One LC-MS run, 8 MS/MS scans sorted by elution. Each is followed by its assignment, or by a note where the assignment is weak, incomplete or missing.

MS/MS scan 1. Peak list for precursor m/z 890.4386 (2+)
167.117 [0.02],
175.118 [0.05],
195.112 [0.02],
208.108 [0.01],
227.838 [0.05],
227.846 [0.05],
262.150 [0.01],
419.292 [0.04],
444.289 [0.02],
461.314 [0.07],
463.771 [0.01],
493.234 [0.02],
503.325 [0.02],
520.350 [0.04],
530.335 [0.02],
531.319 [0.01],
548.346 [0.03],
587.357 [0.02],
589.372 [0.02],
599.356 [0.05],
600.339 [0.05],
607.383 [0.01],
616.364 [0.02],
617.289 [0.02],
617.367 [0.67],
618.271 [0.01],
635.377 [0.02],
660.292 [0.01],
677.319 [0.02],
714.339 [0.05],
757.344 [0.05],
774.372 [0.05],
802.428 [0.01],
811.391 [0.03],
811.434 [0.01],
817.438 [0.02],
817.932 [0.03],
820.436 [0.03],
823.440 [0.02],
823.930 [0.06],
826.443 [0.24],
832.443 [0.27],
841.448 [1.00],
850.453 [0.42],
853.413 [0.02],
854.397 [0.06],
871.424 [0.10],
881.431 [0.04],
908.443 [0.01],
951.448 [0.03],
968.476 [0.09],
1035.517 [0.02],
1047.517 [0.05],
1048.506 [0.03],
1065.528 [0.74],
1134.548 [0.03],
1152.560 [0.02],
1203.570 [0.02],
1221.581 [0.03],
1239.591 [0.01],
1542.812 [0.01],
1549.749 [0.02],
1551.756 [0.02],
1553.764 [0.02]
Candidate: [+304.2071]-RSS[+79.9663]PPPPPSGSSSR
Confidence: near certain, 99%
Alternatives: n/a
Error: -0.6 ppm
Bonds covered: 10 of 13
From protein: Zinc finger protein 318 (ZNF318, Q5VUA4)
Protein's organism: Homo sapiens
Explained peaks: 167.117 (int PP-28); 175.118 (y1); 195.112 (int PP); 262.150 (y2); 461.314 (b1); 493.234 (y5); 520.350 (a2); 530.335 (b2-18); 531.319 (b2-17); 548.346 (b2); 617.367 (b3-98); 677.319 (y7); 757.344 (y8-17); 774.372 (y8); 841.448 (prec-98^2); 853.413 (y9-18); 854.397 (y9-17); 871.424 (y9); 881.431 (prec-18^2); 951.448 (y10-17); 968.476 (y10); 1047.517 (y11-18); 1048.506 (y11-17); 1065.528 (y11); 1134.548 (y12-98); 1221.581 (y13-98)

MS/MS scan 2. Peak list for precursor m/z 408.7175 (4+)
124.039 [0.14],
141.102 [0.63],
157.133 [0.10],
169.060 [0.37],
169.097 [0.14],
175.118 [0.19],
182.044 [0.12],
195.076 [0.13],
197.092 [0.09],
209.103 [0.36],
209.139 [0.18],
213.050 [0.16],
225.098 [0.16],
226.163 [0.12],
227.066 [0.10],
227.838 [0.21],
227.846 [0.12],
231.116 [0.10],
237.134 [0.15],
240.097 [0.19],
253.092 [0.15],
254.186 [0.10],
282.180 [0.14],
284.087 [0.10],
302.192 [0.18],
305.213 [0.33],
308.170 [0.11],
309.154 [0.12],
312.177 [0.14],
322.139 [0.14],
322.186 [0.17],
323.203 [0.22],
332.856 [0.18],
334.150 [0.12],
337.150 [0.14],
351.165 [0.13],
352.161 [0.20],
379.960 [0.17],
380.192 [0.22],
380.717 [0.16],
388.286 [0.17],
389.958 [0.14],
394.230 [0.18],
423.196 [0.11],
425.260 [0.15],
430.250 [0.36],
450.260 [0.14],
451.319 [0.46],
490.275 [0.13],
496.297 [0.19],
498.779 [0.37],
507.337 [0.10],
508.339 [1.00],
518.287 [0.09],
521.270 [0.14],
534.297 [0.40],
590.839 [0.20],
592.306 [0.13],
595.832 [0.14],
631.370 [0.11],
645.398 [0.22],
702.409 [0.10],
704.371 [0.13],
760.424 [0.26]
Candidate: [+304.2071]-T[+79.9663]PVEPEVAIHR
Confidence: very likely, 90%
Alternatives: n/a
Error: +0.3 ppm
Bonds covered: 4 of 10
From protein: Small ribosomal subunit protein uS10 (RPS20, P60866)
Protein's organism: Homo sapiens
Explained peaks: 175.118 (y1); 305.213 (intact tag); 312.177 (y2); 425.260 (y3); 496.297 (y4)

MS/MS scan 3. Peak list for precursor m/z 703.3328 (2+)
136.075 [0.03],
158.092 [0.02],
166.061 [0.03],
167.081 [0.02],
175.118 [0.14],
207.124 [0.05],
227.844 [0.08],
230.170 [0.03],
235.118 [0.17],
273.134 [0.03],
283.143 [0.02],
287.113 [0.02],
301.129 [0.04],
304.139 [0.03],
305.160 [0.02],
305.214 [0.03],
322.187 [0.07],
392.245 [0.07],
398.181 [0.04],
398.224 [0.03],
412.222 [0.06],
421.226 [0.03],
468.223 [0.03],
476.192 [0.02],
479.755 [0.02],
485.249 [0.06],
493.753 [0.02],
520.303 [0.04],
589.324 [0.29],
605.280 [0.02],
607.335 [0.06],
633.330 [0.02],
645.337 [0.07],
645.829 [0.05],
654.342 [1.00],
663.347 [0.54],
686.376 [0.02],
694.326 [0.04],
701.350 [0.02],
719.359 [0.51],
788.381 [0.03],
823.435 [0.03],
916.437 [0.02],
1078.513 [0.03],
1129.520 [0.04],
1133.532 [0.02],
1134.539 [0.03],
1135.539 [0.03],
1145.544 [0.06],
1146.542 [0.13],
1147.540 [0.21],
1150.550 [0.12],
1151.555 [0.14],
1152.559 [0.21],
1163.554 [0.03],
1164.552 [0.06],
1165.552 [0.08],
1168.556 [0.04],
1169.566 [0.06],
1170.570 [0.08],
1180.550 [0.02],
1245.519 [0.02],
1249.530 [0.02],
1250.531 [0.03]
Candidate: [+304.2071]-SQS[+79.9663]PHYFR
Confidence: near certain, 99%
Alternatives: n/a
Error: -0.1 ppm
Bonds covered: 6 of 7
From protein: G patch domain-containing protein 8 (GPATCH8, Q9UKJ3)
Protein's organism: Homo sapiens
Explained peaks: 136.075 (imm Y); 158.092 (y1-17); 175.118 (y1); 207.124 (int PH-28); 235.118 (int PH); 273.134 (int HY-28); 301.129 (int HY); 305.160 (y2-17); 305.214 (intact tag); 322.187 (y2); 392.245 (b1); 398.181 (int PHY); 412.222 (b5-98^2); 468.223 (y3-17); 485.249 (y3); 493.753 (b6-98^2); 520.303 (b2); 589.324 (b3-98); 605.280 (y4-17); 654.342 (prec-98^2); 686.376 (b4-98); 694.326 (prec-18^2); 719.359 (y5); 788.381 (y6-98); 823.435 (b5-98); 916.437 (y7-98)

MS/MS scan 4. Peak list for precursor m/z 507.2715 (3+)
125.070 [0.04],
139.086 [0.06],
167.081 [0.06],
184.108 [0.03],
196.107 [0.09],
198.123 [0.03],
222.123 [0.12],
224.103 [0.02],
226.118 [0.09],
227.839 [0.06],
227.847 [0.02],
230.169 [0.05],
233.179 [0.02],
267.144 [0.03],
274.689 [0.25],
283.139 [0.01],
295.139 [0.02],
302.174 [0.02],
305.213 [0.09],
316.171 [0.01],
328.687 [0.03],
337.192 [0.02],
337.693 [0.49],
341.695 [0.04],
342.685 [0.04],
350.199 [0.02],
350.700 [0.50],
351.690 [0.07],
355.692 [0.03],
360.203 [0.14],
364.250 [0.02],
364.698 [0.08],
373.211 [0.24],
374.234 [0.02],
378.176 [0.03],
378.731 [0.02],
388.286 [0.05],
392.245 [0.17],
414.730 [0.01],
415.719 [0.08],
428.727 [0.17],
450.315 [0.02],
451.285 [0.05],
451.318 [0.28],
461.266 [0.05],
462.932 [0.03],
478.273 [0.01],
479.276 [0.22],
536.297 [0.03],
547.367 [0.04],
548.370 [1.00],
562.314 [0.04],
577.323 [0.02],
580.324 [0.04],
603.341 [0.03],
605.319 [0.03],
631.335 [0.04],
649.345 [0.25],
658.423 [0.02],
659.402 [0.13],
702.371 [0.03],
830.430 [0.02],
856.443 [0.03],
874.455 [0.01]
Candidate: [+304.2071]-SSTS[+79.9663]PQPK[+304.2071]
Confidence: near certain, 98%
Alternatives: n/a
Error: -0.9 ppm
Bonds covered: 5 of 7
From protein: MSL complex subunit 3B (MSL3B, P0C860)
Protein's organism: Homo sapiens
Explained peaks: 198.123 (int PQ-28); 226.118 (int PQ); 274.689 (y2^2); 305.213 (intact tag); 364.250 (a1); 378.731 (y4-17^2); 392.245 (b1); 451.285 (a2); 451.318 (y1); 461.266 (b2-18); 479.276 (b2); 548.370 (y2); 562.314 (b3-18); 580.324 (b3); 649.345 (b4-98); 659.402 (y3-17); 874.455 (b6-98)

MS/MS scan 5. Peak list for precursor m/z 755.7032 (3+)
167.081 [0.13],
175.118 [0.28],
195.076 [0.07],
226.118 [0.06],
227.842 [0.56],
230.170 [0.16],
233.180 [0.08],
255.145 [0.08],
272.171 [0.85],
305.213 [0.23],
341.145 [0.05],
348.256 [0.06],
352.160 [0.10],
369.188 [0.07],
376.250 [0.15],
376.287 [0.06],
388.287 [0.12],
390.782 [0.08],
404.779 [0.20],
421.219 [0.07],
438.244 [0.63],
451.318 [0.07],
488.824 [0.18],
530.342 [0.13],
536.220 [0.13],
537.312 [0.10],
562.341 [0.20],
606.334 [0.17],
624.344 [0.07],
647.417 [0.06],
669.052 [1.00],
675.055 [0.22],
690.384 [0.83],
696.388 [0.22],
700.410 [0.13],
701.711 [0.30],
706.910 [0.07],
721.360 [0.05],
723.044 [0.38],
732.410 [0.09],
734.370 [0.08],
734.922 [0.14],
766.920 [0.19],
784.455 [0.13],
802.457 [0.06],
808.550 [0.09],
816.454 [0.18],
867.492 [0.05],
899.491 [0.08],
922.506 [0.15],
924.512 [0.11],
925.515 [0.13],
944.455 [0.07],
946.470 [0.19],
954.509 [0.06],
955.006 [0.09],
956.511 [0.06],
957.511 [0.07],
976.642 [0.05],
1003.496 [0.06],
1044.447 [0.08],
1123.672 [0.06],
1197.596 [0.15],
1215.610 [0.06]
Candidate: [+304.2071]-AK[+304.2071]PAM[+15.9949]PQDS[+79.9663]VPS[+79.9663]PR
Confidence: near certain, 99%
Alternatives: n/a
Error: -2.0 ppm
Bonds covered: 8 of 13
From protein: ATP-citrate synthase (ACLY, P53396)
Protein's organism: Homo sapiens
Explained peaks: 175.118 (y1); 255.145 (y2-17); 272.171 (y2); 305.213 (intact tag); 341.145 (int PQD); 348.256 (a1); 376.250 (b1); 404.779 (b2^2); 438.244 (y4-98); 488.824 (b4^2); 536.220 (y4); 537.312 (y5-98); 562.341 (b5^2); 723.044 (prec-98^3); 732.410 (b8^2); 734.370 (prec-64^3); 766.920 (b9-98^2); 808.550 (b2); 816.454 (b10-98^2); 976.642 (b4); 1044.447 (y9-98); 1123.672 (b5)

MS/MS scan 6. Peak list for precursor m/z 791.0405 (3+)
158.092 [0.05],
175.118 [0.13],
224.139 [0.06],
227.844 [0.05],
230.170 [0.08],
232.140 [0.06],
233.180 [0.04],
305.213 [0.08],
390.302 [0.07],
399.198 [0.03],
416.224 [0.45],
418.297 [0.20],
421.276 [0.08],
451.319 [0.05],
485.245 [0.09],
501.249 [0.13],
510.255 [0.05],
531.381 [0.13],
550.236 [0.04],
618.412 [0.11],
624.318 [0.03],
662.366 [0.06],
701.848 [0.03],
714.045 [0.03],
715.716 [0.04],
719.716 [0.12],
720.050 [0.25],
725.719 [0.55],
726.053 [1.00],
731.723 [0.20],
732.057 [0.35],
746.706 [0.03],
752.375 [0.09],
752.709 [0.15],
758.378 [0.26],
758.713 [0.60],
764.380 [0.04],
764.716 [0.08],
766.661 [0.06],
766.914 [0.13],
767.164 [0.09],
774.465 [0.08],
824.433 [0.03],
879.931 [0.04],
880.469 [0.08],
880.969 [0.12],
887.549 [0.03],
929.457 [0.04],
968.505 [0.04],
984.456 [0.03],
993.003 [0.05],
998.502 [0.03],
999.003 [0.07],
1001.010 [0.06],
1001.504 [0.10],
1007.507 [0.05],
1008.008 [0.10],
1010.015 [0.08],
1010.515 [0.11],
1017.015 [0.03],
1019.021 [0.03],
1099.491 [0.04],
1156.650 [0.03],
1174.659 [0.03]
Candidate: [+304.2071]-LLSS[+79.9663]SLTADC[+57.0215]SLRS[+79.9663]PSGR
Confidence: toss-up, 50%
Alternatives: [+304.2071]-LLSSS[+79.9663]LTADC[+57.0215]SLRS[+79.9663]PSGR (toss-up, 40%); [+304.2071]-LLSSSLT[+79.9663]ADC[+57.0215]SLRS[+79.9663]PSGR (long shot, 5%)
The fragments leave the site open.
From protein: N-alpha-acetyltransferase 30 (NAA30, Q147X3)
Protein's organism: Homo sapiens
Explained peaks, assuming the first: 158.092 (y1-17); 175.118 (y1); 232.140 (y2); 305.213 (intact tag); 390.302 (a1); 399.198 (y4-17); 416.224 (y4); 418.297 (b1); 485.245 (y5-98); 501.249 (y9-98^2); 531.381 (b2); 550.236 (y9^2); 618.412 (b3); 758.378 (prec-98^3); 758.713 (prec-98^3 iso1); 774.465 (b5-98); 887.549 (b6-98); 929.457 (b14-98^2); 1174.659 (b9-98)

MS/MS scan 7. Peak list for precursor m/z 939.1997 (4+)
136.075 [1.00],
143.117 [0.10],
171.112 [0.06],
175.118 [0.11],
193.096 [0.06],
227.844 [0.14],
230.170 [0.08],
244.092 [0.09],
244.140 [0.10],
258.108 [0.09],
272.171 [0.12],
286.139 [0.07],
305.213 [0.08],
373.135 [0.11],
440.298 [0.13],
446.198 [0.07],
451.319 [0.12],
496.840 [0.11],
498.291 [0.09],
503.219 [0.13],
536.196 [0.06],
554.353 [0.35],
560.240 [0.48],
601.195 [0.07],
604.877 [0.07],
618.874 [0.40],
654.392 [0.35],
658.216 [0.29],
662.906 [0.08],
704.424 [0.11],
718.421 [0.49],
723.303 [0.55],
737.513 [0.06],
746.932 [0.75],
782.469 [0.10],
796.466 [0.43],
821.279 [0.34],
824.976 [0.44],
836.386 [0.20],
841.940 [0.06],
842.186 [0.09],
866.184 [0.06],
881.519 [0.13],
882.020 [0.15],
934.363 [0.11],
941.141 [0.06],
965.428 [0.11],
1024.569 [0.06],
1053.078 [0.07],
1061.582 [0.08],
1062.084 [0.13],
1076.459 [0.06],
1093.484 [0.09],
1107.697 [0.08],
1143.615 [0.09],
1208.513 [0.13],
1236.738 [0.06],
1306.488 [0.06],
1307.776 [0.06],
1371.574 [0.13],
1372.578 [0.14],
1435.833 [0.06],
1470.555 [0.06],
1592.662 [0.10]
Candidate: [+304.2071]-K[+304.2071]AALDEAQGVGLDSTGYYDQEIYGGSDS[+79.9663]R
Confidence: likely, 75%
Alternatives: [+304.2071]-K[+304.2071]AALDEAQGVGLDSTGYYDQEIYGGS[+79.9663]DSR (long shot, 25%)
The fragments leave the site open.
From protein: Splicing factor 3B subunit 1 (SF3B1, O75533)
Protein's organism: Homo sapiens
Explained peaks, assuming the first: 136.075 (imm Y); 143.117 (int GL-28); 171.112 (int GL); 175.118 (y1); 244.092 (int DQ); 244.140 (y2-98); 258.108 (int QE); 286.139 (int GLD); 305.213 (intact tag); 373.135 (int DQE); 440.298 (b3^2); 446.198 (y4-98); 496.840 (b4^2); 503.219 (y5-98); 536.196 (int YDQE); 554.353 (b5^2); 560.240 (y6-98); 601.195 (y5); 618.874 (b6^2); 654.392 (b7^2); 658.216 (y6); 718.421 (b8^2); 723.303 (y7-98); 737.513 (b1); 746.932 (b9^2); 796.466 (b10^2); 821.279 (y7); 824.976 (b11^2); 836.386 (y8-98); 881.519 (b12^2); 882.020 (b12^2 iso1); 934.363 (y8); 965.428 (y9-98); 1061.582 (b16^2); 1062.084 (b16^2 iso1); 1093.484 (y10-98); 1107.697 (b5); 1208.513 (y11-98); 1236.738 (b6); 1306.488 (y11); 1307.776 (b7); 1371.574 (y12-98); 1372.578 (y12-98 iso1); 1435.833 (b8)

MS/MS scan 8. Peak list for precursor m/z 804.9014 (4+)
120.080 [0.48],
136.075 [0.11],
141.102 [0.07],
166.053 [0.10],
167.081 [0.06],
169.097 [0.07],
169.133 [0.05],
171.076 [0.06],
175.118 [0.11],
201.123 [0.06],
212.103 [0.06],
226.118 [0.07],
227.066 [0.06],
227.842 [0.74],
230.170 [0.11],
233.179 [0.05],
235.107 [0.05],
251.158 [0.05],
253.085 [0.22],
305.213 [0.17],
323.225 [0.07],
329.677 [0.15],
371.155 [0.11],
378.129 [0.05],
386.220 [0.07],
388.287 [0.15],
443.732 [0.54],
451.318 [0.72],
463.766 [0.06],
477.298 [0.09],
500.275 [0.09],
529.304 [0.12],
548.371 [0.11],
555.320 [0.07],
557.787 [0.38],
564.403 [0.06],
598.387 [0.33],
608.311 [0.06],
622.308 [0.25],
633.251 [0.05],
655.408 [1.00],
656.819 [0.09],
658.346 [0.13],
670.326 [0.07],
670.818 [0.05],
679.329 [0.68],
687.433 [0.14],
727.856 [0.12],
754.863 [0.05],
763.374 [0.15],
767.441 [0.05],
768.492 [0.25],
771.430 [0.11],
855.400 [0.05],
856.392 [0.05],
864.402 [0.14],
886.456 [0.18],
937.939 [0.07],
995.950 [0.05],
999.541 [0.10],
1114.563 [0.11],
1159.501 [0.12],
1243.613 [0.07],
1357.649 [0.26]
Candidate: [+304.2071]-SHELDIDENPASDFDDSGSLLGFK[+304.2071]
Confidence: near certain, 99%
Alternatives: n/a
Error: +0.3 ppm
Bonds covered: 16 of 23
From protein: Trimethylguanosine synthase (TGS1, Q96RS0)
Protein's organism: Homo sapiens
Explained peaks: 120.080 (imm F); 141.102 (int PA-28); 169.097 (int PA); 201.123 (int SL); 212.103 (int NP); 305.213 (intact tag); 329.677 (b3^2); 371.155 (int PASD); 378.129 (int DFD); 386.220 (b4^2); 443.732 (b5^2); 451.318 (y1); 500.275 (b6^2); 529.304 (b2); 557.787 (b7^2); 598.387 (y2); 622.308 (b8^2); 633.251 (int PASDFD); 655.408 (y3); 658.346 (b3); 670.326 (b9-18^2); 670.818 (b9-17^2); 679.329 (b9^2); 727.856 (b10^2); 754.863 (b11-17^2); 763.374 (b11^2); 768.492 (y4); 771.430 (b4); 855.400 (b13-18^2); 864.402 (b13^2); 886.456 (b5); 937.939 (b14^2); 999.541 (b6); 1114.563 (b7); 1159.501 (b19-18^2); 1243.613 (b8); 1357.649 (b9)

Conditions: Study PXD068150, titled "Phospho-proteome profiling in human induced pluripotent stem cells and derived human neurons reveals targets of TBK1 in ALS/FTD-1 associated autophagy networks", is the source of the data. Species of origin: Homo sapiens. Digestion protease: trypsin. The fragments were produced by HCD.